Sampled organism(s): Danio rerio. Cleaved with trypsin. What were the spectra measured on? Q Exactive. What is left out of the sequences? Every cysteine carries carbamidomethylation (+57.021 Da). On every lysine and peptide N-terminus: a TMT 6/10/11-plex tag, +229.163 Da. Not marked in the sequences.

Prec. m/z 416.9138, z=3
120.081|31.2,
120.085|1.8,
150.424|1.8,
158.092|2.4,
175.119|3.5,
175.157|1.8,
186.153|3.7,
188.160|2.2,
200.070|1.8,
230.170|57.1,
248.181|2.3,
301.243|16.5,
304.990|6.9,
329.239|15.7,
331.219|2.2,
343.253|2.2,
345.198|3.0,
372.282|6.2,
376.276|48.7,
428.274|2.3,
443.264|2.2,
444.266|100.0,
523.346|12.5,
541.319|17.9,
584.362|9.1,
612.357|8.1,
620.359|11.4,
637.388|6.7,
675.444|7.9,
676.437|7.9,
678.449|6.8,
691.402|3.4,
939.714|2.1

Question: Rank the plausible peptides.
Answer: VDPANFK (confidence 99%)

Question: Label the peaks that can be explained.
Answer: {"b2+": 444.266, "tag ion": 230.170, "y1+": 376.276, "imm F": 120.081, "b3+": 541.319, "a1+": 301.243, "b1+": 329.239, "y2+": 523.346, "y3-NH3+": 620.359, "a4+": 584.362, "b4+": 612.357, "y3+": 637.388, "y4-NH3+": 691.402}